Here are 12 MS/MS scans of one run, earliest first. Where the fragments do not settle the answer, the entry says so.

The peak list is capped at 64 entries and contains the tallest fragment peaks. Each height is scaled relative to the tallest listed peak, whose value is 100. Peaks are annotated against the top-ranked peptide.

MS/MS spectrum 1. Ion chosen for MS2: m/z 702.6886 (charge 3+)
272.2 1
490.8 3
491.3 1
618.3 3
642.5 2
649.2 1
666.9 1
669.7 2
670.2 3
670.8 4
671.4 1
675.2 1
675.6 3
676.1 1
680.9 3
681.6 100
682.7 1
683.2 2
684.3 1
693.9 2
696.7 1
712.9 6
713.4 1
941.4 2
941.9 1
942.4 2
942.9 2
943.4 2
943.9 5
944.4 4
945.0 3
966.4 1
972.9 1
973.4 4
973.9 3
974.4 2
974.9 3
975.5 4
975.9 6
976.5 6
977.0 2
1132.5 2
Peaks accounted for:
b9^2+ 712.9
Candidates, best first:
- [+304.2071]-GK[+304.2071]GEAGNSDSM[+15.9949]C[+57.0215]LR - 60%

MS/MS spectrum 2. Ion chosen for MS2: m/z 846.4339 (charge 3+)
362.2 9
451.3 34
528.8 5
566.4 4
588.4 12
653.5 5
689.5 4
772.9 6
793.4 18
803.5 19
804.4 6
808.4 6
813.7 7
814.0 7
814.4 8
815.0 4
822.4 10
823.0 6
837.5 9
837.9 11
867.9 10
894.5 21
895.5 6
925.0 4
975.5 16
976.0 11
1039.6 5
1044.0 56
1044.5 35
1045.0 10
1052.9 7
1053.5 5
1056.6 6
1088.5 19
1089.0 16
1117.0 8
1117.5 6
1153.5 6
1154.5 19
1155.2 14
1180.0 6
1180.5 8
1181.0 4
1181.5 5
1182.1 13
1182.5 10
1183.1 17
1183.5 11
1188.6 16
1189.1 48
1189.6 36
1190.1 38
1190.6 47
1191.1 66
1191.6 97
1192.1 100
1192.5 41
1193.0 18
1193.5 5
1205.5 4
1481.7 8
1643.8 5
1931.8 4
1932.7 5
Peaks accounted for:
y1 +K[+304.2071] 451.3
y2 +D 566.4
y3 +S 653.5
y5 +PS 837.5
y6 +G 894.5
y12 1481.7
y14^2+ +PR 867.9
y15^2+ +N 925.0
y16^2+ +T 975.5
y18^2+ +PE 1088.5
b1 +[+304.2071]-G 362.2
b3 +PE 588.4
b4 +T 689.5
b5 +N 803.5
b7 +PR 1056.6
b7^2+ 528.8
b8 +P 1153.5
b12^2+ 772.9
b13 +V 1643.8
b13^2+ 822.4
b18^2+ 1044.0
b7-NH3 1039.6
b5 isotope 804.4
y6 isotope 895.5
Candidates, best first:
- [+304.2071]-GPETNPRPGSC[+57.0215]SVGPSSDK[+304.2071] - 99%
Monoisotopic mass: 2536.2837 Da
Precursor mass error: -1.5 ppm
Share of listed intensity explained: 26%
Species: Homo sapiens
Stretches of unproven order: P2-E3, P6-R7, G9-S12, P15-S16

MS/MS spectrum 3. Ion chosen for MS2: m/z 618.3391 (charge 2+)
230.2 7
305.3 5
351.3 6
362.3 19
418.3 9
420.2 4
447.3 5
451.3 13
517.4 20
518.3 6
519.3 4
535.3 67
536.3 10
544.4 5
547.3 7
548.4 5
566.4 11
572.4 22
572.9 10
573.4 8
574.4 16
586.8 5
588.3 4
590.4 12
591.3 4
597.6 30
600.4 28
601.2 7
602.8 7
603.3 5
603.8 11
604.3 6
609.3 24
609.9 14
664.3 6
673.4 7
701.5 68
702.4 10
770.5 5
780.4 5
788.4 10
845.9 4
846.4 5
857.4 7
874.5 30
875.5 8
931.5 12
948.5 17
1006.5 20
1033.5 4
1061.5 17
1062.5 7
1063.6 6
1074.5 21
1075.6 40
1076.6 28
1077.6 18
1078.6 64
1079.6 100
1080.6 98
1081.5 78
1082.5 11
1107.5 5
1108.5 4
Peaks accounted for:
y4 535.3
y5 +E 664.3
y7 +PL 874.5
b1 +[+304.2071]-G 362.3
b3 +PL 572.4
b4 +E 701.5
b5 +S 788.4
b6 +C[+57.0215] 948.5
b7 +L 1061.5
y4-H2O 517.4
y7-NH3 857.4
b5-H2O 770.5
a3 544.4
a4 673.4
p-H2O^2+ 609.3
y4 isotope 536.3
b4 isotope 702.4
y7 isotope 875.5
b7 isotope 1062.5
Candidates, best first:
- [+304.2071]-GPLESC[+57.0215]LR - 99%
Monoisotopic mass: 1234.6664 Da
Precursor mass error: -2.3 ppm
Share of listed intensity explained: 32%
Species: Homo sapiens
Stretches of unproven order: P2-L3

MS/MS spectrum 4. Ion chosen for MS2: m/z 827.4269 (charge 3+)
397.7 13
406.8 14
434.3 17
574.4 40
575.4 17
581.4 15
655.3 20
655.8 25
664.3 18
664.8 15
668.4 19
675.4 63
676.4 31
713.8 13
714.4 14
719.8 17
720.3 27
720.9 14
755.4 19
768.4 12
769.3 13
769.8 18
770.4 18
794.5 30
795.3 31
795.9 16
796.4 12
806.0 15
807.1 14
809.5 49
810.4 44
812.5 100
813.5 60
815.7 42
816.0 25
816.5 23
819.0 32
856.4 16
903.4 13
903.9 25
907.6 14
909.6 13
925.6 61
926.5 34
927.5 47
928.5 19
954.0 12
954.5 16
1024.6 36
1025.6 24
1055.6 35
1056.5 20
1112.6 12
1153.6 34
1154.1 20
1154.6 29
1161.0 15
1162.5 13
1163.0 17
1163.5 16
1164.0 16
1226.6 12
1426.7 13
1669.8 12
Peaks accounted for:
y5 574.4
y6 +T 675.4
y7 +H 812.5
y7^2+ 406.8
y8 +I 925.6
y9 +V 1024.6
y13^2+ 713.8
b1 +[+304.2071]-E 434.3
b2 +F 581.4
b3 +S 668.4
b4 +S 755.4
b5 +T 856.4
b6 +A 927.5
b7 +Q 1055.6
b8 +G 1112.6
b9 +N 1226.6
b10^2+ +T 664.3
b14^2+ 903.9
b15^2+ +T 954.0
b19^2+ 1154.1
y7-H2O 794.5
y14-H2O^2+ 768.4
b6-H2O 909.6
y5 isotope 575.4
y6 isotope 676.4
y7 isotope 813.5
y8 isotope 926.5
b6 isotope 928.5
y9 isotope 1025.6
b7 isotope 1056.5
Candidates, best first:
- [+304.2071]-EFSSTAQGNTEVIHTGTLQR - 99%
Monoisotopic mass: 2479.2628 Da
Precursor mass error: -1.6 ppm
Share of listed intensity explained: 55%
Stretches of unproven order: G16-Q19

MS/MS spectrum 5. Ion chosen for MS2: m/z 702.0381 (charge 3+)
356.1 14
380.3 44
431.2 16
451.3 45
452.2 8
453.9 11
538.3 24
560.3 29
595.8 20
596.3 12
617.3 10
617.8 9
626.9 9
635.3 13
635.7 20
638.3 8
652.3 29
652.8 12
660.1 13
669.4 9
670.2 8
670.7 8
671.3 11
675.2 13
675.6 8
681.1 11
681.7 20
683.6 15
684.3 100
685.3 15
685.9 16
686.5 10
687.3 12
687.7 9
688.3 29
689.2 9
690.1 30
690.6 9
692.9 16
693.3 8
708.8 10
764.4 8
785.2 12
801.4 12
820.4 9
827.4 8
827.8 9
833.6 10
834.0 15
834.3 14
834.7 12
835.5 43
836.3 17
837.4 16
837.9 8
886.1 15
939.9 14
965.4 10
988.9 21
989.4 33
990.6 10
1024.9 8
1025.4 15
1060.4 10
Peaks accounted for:
y3 +QQR 431.2
y4 +E 560.3
y5 +Q 688.3
y6 +L 801.4
y10^2+ 635.7
b3 +[+304.2071]-LQA 617.3
b4 +M[+15.9949] 764.4
b5 +A 835.5
b8^2+ +PEE 595.8
b9^2+ +I 652.3
b10^2+ +L 708.8
b14^2+ 965.4
y5-NH3 or y11^2+ 671.3
y5 isotope 689.2
b5 isotope 836.3
Candidates, best first:
- [+304.2071]-LQAM[+15.9949]APEEILQEQQR - 99%
Monoisotopic mass: 2103.0955 Da
Precursor mass error: -1.4 ppm
Share of listed intensity explained: 26%
Species: Homo sapiens
Stretches of unproven order: L1-A3, P6-E8

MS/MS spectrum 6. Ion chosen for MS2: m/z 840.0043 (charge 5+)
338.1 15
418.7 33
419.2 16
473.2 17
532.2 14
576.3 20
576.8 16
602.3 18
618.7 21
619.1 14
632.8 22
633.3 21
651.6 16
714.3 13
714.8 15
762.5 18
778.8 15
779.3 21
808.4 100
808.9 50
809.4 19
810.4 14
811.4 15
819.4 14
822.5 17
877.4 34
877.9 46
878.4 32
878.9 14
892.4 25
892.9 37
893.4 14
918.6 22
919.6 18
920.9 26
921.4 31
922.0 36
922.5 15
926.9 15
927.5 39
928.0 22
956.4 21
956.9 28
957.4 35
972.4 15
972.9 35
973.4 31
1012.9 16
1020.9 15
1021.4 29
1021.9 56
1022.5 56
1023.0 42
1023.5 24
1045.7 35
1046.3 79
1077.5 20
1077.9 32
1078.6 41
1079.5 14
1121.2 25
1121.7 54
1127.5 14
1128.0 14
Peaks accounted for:
y5 473.2
y6 +E 602.3
y8^2+ +PH 418.7
y17^2+ 877.4
y18^2+ +S 921.4
y19^2+ +A 956.9
y20^2+ +E 1020.9
y21^2+ +L 1077.5
y22^2+ +V 1127.5
b9^2+ 576.3
b14^2+ 892.4
b16^2+ +C[+57.0215]V 1021.9
b17^2+ +L 1078.6
b27^3+ 1045.7
b29^3+ +PE 1121.2
y8-NH3 819.4
b5 or b11^2+ 714.3
b12^2+ or y15^2+ 778.8
b15^2+ or y27-H2O^3+ 972.4
Candidates, best first:
- [+304.2071]-ASGPPGNEHLYENLC[+57.0215]VLEASPTLHGGEPEPHEGPGSR - 90%
Monoisotopic mass: 4194.9990 Da
Precursor mass error: -3.3 ppm
Share of listed intensity explained: 28%
Species: Homo sapiens
Stretches of unproven order: A1-H9, L10-L14, P21-E27, P28-E29, P30-H31, G33-R37

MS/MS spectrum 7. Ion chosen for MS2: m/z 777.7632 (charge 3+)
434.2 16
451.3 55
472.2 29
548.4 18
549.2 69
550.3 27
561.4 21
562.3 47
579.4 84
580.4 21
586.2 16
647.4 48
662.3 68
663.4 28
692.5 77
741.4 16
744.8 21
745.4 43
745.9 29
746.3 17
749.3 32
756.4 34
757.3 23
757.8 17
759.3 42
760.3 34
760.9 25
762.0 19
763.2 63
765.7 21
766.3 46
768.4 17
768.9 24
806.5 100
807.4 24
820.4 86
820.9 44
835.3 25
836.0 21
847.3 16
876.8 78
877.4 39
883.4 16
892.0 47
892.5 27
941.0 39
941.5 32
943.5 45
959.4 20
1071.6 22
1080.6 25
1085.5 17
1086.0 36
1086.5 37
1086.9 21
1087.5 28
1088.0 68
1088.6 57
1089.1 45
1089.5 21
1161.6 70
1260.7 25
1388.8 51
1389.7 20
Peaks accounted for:
y1 +K[+304.2071] 451.3
y2 +Q 579.4
y3 +I 692.5
y4 +N 806.5
y5 +H 943.5
y5^2+ 472.2
y6 +Q 1071.6
y7^2+ +V 586.2
y12^2+ 835.3
y13^2+ +L 892.0
b1 +[+304.2071]-E 434.2
b2 +D 549.2
b3 +L 662.3
b4 +P 759.3
b6 +SL 959.4
b8 +SD 1161.6
b9 +V 1260.7
b10 +Q 1388.8
b11^2+ +H 763.2
b12^2+ +N 820.4
b13^2+ +I 876.8
b14^2+ +Q 941.0
y2-H2O 561.4
b4-H2O 741.4
b2 isotope 550.3
y2 isotope 580.4
b3 isotope 663.4
y4 isotope 807.4
b10 isotope 1389.7
Candidates, best first:
- [+304.2071]-EDLPSLSDVQHNIQK[+304.2071] - 99%
Monoisotopic mass: 2330.2727 Da
Precursor mass error: -2.1 ppm
Share of listed intensity explained: 55%
Species: Homo sapiens
Stretches of unproven order: S5-L6, S7-D8

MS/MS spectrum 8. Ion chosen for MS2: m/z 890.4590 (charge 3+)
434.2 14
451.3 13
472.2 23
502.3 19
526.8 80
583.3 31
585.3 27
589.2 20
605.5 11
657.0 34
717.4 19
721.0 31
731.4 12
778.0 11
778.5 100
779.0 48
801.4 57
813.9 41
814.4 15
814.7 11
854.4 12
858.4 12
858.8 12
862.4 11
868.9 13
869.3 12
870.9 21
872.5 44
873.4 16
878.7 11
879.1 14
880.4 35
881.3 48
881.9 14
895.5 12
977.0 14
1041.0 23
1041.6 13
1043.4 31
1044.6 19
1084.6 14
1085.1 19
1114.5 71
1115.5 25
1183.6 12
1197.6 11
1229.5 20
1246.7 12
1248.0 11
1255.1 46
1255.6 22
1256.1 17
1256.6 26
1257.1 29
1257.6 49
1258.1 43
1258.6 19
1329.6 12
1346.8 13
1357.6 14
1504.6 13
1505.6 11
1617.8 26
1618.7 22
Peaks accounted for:
y4 502.3
y5 +S 589.2
y6 +Q 717.4
y7 +Y 880.4
y8 +Y 1043.4
y9 +A 1114.5
y10 +D 1229.5
y11 +Q 1357.6
y12 +F 1504.6
y13 +L 1617.8
b4^2+ 526.8
b5^2+ +L 583.3
b6^2+ +F 657.0
b7^2+ +Q 721.0
b8^2+ +D 778.5
b9^2+ +A 813.9
b10^2+ +Y 895.5
b11^2+ +Y 977.0
b12^2+ +Q 1041.0
b13^2+ +S 1084.6
b15^2+ +PE 1197.6
b16^2+ +T 1248.0
y7-H2O 862.4
y8 isotope 1044.6
y9 isotope 1115.5
y12 isotope 1505.6
y13 isotope 1618.7
Candidates, best first:
- [+304.2071]-K[+304.2071]AEDLFQDAYYQSPETR - 99%
Monoisotopic mass: 2668.3630 Da
Precursor mass error: -2.9 ppm
Share of listed intensity explained: 49%
Species: Homo sapiens
Stretches of unproven order: K1-D4, P14-E15

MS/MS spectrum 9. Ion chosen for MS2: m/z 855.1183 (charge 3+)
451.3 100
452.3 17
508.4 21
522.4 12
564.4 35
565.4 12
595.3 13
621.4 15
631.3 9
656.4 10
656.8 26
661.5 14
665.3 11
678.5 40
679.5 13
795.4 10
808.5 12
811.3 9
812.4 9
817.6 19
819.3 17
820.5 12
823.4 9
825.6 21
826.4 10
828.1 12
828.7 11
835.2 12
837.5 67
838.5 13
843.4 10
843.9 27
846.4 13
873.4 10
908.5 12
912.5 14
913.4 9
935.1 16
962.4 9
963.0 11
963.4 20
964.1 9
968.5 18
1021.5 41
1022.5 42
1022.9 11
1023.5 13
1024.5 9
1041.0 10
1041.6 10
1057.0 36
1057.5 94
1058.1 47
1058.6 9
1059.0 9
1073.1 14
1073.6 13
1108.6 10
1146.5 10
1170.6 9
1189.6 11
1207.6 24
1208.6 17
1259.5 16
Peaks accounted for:
y1 +K[+304.2071] 451.3
y2 +L 564.4
y3 +N 678.5
y4 +F 825.6
y5 +S 912.5
y6 +E 1041.6
y7 +E 1170.6
y12^2+ 828.7
b4 795.4
b5 +L 908.5
b6 +I 1021.5
b7 +S 1108.6
b8 +V 1207.6
y4-NH3 808.5
b8-H2O 1189.6
b12-H2O^2+ 817.6
b16^2+ or y16^2+ 1057.0
y2 isotope 565.4
y3 isotope 679.5
y5 isotope 913.4
b8 isotope 1208.6
Candidates, best first:
- [+304.2071]-M[+15.9949]VEDLISVGEEESFNLK[+304.2071] - 99%
Monoisotopic mass: 2562.3384 Da
Precursor mass error: -2.1 ppm
Share of listed intensity explained: 38%
Species: Homo sapiens
Stretches of unproven order: M1-D4, G9-E10

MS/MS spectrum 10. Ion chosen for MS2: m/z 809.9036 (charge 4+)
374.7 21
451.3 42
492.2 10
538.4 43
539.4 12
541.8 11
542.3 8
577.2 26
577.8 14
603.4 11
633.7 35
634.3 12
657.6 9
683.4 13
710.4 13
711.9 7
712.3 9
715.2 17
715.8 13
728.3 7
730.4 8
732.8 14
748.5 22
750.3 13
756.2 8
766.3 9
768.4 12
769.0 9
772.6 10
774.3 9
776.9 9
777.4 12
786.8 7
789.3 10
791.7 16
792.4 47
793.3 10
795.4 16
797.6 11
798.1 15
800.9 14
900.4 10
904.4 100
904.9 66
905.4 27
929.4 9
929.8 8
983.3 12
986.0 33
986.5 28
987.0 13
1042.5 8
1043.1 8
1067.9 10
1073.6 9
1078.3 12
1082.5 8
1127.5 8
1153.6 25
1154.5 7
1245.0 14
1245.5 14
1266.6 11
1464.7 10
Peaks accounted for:
y1 +K[+304.2071] 451.3
y2 +S 538.4
y4 +PI 748.5
y8^2+ 657.6
y15^2+ 1082.5
b4 772.6
b7 +DGE 1073.6
b10 +YEV 1464.7
b11^2+ +A 768.4
b18^2+ 1245.0
y4-H2O 730.4
y2 isotope 539.4
Candidates, best first:
- [+304.2071]-LQLLDGEYEVAMQEM[+15.9949]EEC[+57.0215]PISK[+304.2071] - 50%
- [+304.2071]-LQLLDGEYEVAM[+15.9949]QEMEEC[+57.0215]PISK[+304.2071] - 35%
Same sequence; the site is what is uncertain.
Species: Homo sapiens

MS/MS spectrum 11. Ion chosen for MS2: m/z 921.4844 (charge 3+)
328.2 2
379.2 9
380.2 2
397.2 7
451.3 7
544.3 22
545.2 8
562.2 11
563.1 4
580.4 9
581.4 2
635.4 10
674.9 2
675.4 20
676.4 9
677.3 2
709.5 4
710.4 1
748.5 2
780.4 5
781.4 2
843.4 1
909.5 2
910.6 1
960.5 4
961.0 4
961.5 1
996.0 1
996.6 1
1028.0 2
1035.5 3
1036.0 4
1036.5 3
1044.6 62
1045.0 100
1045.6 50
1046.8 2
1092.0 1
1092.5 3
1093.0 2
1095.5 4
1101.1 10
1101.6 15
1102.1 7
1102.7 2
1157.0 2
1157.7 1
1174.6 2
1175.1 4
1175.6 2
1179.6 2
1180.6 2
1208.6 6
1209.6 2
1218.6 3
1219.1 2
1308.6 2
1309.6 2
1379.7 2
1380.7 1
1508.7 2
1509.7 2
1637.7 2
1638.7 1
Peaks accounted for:
y1 +K[+304.2071] 451.3
y2 +E 580.4
y3 +E 709.5
y4 +A 780.4
y5 +E 909.5
y14^2+ 961.0
y16^2+ +PA 1045.0
y17^2+ +L 1101.6
y19^2+ +SF 1218.6
b3 +[+42.0106]-ALT 328.2
b5 +SF 562.2
b6 +L 675.4
y16-H2O^2+ 1035.5
b4-H2O 397.2
b5-H2O 544.3
b5-H2O isotope 545.2
b5 isotope 563.1
y2 isotope 581.4
b6 isotope 676.4
y3 isotope 710.4
y4 isotope 781.4
y5 isotope 910.6
Candidates, best first:
- [+42.0106]-ALTSFLPAPTQLSQDQLEAEEK[+304.2071] - 99%
Monoisotopic mass: 2761.4346 Da
Precursor mass error: -1.2 ppm
Share of listed intensity explained: 52%
Species: Homo sapiens
Stretches of unproven order: A1-T3, S4-F5, P7-A8, P9-L17

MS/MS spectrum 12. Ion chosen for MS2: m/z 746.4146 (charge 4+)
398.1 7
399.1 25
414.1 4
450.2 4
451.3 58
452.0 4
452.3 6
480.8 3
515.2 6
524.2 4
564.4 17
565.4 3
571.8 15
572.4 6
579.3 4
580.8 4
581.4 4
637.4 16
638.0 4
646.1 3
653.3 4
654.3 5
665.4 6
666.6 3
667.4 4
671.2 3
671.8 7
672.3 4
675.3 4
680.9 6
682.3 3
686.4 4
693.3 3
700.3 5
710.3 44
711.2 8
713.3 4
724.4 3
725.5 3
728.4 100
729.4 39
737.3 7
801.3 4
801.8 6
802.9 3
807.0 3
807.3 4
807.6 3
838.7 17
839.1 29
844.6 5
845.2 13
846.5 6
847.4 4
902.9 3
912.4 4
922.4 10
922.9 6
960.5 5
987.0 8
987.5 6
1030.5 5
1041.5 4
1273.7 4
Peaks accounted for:
y1 +K[+304.2071] 451.3
y2 +L 564.4
y3 +T 665.4
b6 960.5
b9 +SLL 1273.7
b9^2+ 637.4
b14^2+ 922.4
b15^2+ +E 987.0
b11-H2O^2+ 728.4
y2 isotope 565.4
Candidates, best first:
- [+304.2071]-EDQLGLSLLSLEQLESEETLK[+304.2071] - 90%
Monoisotopic mass: 2981.6306 Da
Precursor mass error: -0.4 ppm
Share of listed intensity explained: 37%
Species: Homo sapiens
Stretches of unproven order: E1-L6, S7-L9, S10-L14, S16-E18

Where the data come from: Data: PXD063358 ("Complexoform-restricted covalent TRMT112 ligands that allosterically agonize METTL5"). Sample origin: Homo sapiens. Conditions of this sample: strain: Ramos; material: cells; extract: streptavidin enrichment of probe-labelled proteins (protein-directed ABPP); method: TMT multiplex, MS3, Orbitrap; multiplexed conditions: DMSO or competitors FWG-1A, FWG-1B, FWG-2A, FWG-2B (50 µM, 3 h) followed by alkyne probes FWG-3A, FWG-3B, FWG-4A, FWG-4B (10 µM, 1 h); fraction: 06. The protease here was trypsin. MS2 fragmentation method: CID. Fragment masses are of low resolution, good to about 0.5 m/z.